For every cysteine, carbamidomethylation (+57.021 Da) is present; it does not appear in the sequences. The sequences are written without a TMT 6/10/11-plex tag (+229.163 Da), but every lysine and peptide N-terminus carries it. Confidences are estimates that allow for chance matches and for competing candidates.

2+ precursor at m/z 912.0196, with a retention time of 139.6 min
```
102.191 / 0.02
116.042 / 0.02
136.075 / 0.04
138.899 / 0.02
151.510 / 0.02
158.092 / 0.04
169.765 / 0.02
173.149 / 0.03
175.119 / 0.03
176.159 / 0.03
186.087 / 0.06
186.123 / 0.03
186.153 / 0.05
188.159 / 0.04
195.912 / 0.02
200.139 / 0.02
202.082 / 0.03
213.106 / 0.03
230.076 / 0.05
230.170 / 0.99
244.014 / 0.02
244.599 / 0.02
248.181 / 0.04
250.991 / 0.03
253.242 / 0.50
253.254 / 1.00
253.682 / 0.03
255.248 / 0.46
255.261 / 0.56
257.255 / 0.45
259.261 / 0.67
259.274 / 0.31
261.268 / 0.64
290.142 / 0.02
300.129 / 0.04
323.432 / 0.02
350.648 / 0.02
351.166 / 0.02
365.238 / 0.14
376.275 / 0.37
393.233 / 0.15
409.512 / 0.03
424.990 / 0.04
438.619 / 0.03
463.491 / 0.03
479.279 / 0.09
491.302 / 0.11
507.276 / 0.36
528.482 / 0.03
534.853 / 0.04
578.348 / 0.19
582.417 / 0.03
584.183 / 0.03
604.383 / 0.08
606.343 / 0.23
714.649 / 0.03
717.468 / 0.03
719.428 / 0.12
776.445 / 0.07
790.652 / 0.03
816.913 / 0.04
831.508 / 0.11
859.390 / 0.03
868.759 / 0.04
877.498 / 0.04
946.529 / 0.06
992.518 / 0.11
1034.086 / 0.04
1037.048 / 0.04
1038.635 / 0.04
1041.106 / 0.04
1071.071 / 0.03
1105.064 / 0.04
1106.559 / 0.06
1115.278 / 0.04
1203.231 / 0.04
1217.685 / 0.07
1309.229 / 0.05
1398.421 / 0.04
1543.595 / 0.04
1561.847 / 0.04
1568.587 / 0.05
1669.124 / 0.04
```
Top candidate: YNVLGTN[Deamidated]NIIDK
Confidence in the match: 0.99
Alternatives: none close
PTMs: deamidation on N7
Elemental formula: C76[13C]8H137N17[15N]2O25
Precursor error: +0.2 ppm
Share of listed intensity explained: 35%
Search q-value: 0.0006
Protein match: Heterogeneous nuclear ribonucleoprotein U-like protein 1 (MGAL_10B089237, A0A8B6GMB0)
Protein positions: 451-462
Observed mass: 1822.025 Da
Annotated peaks: 230.170: whole tag, 376.275: y1, 507.276: b2, 606.343: b3, 578.348: a3, 393.233: b1, 365.238: a1, 719.428: b4, 491.302: y2, 992.518: b7, 831.508: y5, 479.279: a2, 604.383: y3, 776.445: b5, 1217.685: y9, 946.529: y6, 1106.559: b8, 136.075: imm Y, 877.498: b6, 717.468: y4

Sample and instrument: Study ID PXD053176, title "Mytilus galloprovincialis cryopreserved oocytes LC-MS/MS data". Sampled organism(s): Mytilus galloprovincialis. The sample: material: oocytes; multiplexed conditions: seawater control, DMSO 1.5 M, ethylene glycol 1.5 M, each cryoprotectant with flash freezing or monitored slow freezing; fraction: 5. The protein sample was treated with trypsin for digestion. The data come from LTQ Orbitrap Elite.